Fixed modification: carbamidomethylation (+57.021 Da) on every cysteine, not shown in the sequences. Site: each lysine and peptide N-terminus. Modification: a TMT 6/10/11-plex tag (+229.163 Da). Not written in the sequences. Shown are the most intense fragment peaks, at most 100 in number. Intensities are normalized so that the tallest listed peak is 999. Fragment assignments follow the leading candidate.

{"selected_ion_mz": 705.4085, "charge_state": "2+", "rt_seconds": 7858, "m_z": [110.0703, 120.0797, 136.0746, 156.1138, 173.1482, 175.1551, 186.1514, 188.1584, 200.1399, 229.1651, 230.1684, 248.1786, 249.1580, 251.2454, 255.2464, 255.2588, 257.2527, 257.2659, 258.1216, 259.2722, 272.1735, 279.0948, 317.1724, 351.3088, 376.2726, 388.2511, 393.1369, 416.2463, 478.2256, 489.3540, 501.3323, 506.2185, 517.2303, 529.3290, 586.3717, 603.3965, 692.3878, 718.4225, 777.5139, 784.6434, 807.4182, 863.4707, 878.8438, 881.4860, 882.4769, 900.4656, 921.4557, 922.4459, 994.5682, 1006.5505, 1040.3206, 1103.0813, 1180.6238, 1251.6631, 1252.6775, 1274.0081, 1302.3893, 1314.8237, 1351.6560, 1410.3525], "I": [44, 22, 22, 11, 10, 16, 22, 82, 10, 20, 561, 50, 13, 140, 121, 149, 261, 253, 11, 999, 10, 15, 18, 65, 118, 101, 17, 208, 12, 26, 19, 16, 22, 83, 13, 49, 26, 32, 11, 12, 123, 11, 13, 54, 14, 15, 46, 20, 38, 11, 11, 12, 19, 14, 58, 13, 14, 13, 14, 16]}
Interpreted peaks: y1 +K at 376.2726; y2 +I at 489.3540; y3 +N at 603.3965; y4 +D at 718.4225; y5 +Y at 881.4860; y6 +I at 994.5682; b1 +W at 416.2463; b2 +I at 529.3290; b3 +Y at 692.3878; b4 +D at 807.4182; b5 +N at 921.4557; y3-NH3 at 586.3717; y5-H2O at 863.4707; a1 at 388.2511; a2 at 501.3323; int. YDN at 393.1369; int. IYDN at 506.2185; imm(Y) at 136.0746; cleaved tag at 230.1684
Match: WIYDNIK (99%)
Theoretical neutral mass: 1408.8120 Da
Precursor mass error: -6.8 ppm
Share of listed intensity explained: 37%
Bond coverage: 6 of 6
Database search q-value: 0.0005
Neutral mass: 1408.802 Da
Order taken from the database: none

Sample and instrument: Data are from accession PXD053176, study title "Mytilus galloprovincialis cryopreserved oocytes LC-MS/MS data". Sample from Mytilus galloprovincialis. The sample: material: oocytes; multiplexed conditions: seawater control, DMSO 1.5 M, ethylene glycol 1.5 M, each cryoprotectant with flash freezing or monitored slow freezing; fraction: 7. Digestion: trypsin. The instrument in this experiment was LTQ Orbitrap Elite.